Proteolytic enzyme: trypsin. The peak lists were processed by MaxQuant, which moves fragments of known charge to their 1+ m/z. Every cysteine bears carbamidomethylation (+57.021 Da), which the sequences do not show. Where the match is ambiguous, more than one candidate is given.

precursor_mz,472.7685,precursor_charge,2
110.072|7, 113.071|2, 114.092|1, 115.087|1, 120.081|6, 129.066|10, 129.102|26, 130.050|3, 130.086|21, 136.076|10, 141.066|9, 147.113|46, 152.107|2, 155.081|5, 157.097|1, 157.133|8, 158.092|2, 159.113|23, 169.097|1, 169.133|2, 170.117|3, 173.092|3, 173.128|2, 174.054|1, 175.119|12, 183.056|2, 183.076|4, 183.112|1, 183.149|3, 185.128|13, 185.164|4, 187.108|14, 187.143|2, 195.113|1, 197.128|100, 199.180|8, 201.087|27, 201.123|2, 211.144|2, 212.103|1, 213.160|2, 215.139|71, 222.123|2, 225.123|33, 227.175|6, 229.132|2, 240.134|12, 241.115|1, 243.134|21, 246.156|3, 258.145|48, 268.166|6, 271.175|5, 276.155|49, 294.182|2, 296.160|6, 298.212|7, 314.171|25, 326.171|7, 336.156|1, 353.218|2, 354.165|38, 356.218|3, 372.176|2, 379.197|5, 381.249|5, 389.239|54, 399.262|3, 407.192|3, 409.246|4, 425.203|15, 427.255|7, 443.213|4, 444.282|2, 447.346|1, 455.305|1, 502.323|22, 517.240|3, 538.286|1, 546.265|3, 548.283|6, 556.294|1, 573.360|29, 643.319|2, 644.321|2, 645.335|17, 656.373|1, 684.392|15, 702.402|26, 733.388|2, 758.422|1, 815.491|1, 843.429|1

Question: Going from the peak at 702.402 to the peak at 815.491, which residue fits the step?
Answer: The gap equals 113.089 and corresponds to leucine or isoleucine (L/I), which has a residue mass of 113.084.

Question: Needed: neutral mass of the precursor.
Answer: Taking the proton mass 1.00728 off the m/z and then multiplying by 2 gives 943.522 Da.

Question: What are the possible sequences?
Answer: ELEAIIEK, probability 99%

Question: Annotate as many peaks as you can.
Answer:
y1-H2O 129.102
y1-NH3 130.086
y1 147.113
AI-CO internal 157.133
EA-CO internal 173.092
EA-H2O internal 183.076
AI internal 185.128
II-CO internal 199.180
EA internal 201.087
a2 215.139
b2-H2O 225.123
II internal 227.175
b2 243.134
y2-H2O 258.145
y2 276.155
LEA-H2O internal 296.160
AII internal 298.212
LEA internal 314.171
b3-H2O 354.165
IIE internal 356.218
b3 372.176
y3 389.239
b4-H2O 425.203
LEAI internal 427.255
b4 443.213
y4 502.323
b5-H2O 538.286
b5 556.294
y5 573.360
y6-H2O 684.392
y6 702.402
y7 815.491

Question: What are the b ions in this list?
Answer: b2, b3, b4 and b5.

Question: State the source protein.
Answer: ATP-binding cassette sub-family F member 1 (LOC118262348, A0A9R0DVW5, Spodoptera frugiperda), residues 463 to 470 (shared; other genes: 2).